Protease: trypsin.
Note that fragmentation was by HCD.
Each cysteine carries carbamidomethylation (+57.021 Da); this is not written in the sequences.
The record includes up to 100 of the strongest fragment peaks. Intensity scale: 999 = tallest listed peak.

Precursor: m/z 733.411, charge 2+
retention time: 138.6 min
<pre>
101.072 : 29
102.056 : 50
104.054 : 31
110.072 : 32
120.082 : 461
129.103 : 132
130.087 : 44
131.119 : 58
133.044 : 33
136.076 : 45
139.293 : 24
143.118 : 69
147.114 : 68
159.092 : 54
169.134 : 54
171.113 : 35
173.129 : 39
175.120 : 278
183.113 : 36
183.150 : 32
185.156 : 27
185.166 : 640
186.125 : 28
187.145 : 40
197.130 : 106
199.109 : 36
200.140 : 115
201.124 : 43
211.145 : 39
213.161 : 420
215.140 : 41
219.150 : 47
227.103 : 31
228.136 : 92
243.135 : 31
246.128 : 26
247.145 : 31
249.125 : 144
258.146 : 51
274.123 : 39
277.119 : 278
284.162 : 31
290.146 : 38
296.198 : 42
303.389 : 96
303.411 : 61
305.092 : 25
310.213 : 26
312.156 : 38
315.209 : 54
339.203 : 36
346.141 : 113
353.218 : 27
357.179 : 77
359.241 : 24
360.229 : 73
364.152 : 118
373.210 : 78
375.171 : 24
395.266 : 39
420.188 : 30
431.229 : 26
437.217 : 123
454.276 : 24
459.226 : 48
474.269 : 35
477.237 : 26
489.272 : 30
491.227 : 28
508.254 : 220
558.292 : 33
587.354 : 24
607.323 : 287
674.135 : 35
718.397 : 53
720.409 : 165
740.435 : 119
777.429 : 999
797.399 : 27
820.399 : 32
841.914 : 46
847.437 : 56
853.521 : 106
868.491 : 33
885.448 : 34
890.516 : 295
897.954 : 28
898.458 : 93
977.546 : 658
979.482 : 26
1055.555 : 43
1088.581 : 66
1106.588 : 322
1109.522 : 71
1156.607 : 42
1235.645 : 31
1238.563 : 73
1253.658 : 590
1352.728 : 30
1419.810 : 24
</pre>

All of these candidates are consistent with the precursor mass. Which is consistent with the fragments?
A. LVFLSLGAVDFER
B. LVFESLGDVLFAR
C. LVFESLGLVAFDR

It's C: LVFESLGLVAFDR. b and y ion matches: 6 for A, 11 for B and 15 for C.

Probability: 99%
Fragment annotation:
* 175.120 = y1
* 290.146 = y2
* 437.217 = y3
* 508.254 = y4
* 607.323 = y5
* 720.409 = y6
* 777.429 = y7
* 890.516 = y8
* 977.546 = y9
* 1106.588 = y10
* 1253.658 = y11
* 1352.728 = y12
* 213.161 = b2
* 360.229 = b3
* 489.272 = b4
* 420.188 = y3-NH3
* 491.227 = y4-NH3
* 1088.581 = y10-H2O
* 1235.645 = y11-H2O
* 558.292 = b5-H2O
* 185.166 = a2
* 143.118 = internal-LG-CO
* 171.113 = internal-LG
* 173.129 = internal-SL-CO
* 183.113 = internal-SL-H2O
* 201.124 = internal-SL
* 219.150 = internal-VF-CO
* 247.145 = internal-VF
* 249.125 = internal-FE-CO
* 258.146 = internal-SLG
* 277.119 = internal-FE
* 346.141 = internal-FES-H2O
* 364.152 = internal-FES
* 477.237 = internal-FESL
* 102.056 = immonium E
* 120.082 = immonium F